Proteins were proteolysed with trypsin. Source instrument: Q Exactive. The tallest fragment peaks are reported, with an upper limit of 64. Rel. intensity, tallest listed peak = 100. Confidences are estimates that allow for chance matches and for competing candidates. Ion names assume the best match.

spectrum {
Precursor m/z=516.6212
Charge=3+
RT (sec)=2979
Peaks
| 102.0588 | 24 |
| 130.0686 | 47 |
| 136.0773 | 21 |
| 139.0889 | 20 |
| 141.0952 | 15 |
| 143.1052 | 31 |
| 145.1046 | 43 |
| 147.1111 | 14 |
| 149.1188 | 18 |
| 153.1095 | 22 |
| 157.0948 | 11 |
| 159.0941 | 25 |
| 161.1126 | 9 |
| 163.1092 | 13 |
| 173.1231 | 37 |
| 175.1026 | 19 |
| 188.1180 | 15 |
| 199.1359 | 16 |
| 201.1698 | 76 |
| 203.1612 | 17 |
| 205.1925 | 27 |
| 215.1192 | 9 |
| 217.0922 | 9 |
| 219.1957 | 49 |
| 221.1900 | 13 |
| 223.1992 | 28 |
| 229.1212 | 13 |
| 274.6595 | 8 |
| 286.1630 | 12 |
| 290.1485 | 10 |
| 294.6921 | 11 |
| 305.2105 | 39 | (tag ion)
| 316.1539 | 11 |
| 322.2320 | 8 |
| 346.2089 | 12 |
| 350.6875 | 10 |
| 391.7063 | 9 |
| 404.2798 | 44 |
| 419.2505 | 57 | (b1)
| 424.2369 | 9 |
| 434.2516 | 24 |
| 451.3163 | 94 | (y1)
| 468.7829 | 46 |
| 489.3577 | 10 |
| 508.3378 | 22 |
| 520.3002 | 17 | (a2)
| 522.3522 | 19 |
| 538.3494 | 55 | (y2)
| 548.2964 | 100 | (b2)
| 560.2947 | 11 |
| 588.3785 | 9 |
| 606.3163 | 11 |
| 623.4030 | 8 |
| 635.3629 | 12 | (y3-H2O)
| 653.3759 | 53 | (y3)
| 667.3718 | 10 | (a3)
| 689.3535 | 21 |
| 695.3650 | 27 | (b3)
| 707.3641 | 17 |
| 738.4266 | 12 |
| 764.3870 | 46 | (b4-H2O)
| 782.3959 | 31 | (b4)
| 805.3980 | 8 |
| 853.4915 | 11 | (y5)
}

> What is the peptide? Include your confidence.
[iTRAQ8plex]-NEFSLDSK[iTRAQ8plex] 99%

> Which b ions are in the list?
b1, b2, b3 and b4.

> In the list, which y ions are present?
y1, y2, y3 and y5.

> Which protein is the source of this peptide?
Putative small GTPase superfamily, P-loop containing nucleoside triphosphate hydrolase (Lalb_Chr12g0203951, A0A6A4PMY5, Lupinus albus), residues 34 to 41; the same sequence is also encoded elsewhere (other genes: 3).